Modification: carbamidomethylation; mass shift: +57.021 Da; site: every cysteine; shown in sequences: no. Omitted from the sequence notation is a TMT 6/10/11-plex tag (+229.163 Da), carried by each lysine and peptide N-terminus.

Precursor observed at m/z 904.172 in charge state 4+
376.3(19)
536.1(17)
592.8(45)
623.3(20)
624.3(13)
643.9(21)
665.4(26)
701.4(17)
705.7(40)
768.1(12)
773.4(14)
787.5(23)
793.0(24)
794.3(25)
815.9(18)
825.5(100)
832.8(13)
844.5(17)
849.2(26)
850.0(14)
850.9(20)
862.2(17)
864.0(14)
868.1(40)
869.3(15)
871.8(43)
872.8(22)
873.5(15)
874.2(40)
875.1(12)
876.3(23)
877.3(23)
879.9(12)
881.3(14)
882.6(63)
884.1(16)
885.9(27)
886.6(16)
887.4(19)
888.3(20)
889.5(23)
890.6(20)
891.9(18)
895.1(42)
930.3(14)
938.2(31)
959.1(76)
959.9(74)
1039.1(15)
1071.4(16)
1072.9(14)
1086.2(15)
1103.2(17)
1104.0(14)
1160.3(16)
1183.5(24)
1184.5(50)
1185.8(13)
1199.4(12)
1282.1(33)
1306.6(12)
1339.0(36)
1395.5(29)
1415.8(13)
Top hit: KEDDPNEDWCAVCQNGGELLCCEK, probability 0.99
Modified residues: only the fixed ones
Matched intensity: 23%
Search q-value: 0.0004
Protein's organism: Homo sapiens
Precursor neutral mass: 3612.659 Da
Peak identities: y(1) = 376.3, b(7)^2+ = 643.9, y(3) = 665.4, b(8)^2+ = 701.4, b(9)^2+ = 794.3, y(4) = 825.5, y(12)^2+ = 849.2, y(5) = 938.2, b(18)^2+ = 1282.1, b(19)^2+ = 1339.0, b(20)^2+ = 1395.5

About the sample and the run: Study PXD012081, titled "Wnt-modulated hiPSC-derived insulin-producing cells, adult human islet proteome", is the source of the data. Taxonomy: Homo sapiens. The study tests whether modulating Wnt signalling (WNT3A, WNT4, WNT5A, WNT5B, WNT5A plus WNT5B, or the tankyrase inhibitor G007-LK) helps hiPSC-derived stage 7 insulin-producing cells mature toward adult human islets. Cells from three hiPSC lines at stages S6, S7 day 7, S7 day 14 and Wnt-modulated S7 cells, together with pooled adult human islets, were compared by TMT 11-plex global proteomics. Each LC-MS run is one basic-pH fraction of a multiplexed pool, so each run holds all conditions. Experimental condition: run type: fraction series; material: hiPSC-derived pancreatic endocrine cells and adult pancreatic islets (mixed in TMT pool); extract: basic pH reversed-phase peptide fraction. Enzyme used for proteolysis: trypsin. Fragmentation by CID; spectra measured on Orbitrap Fusion. Fragment tolerance: 0.5 m/z.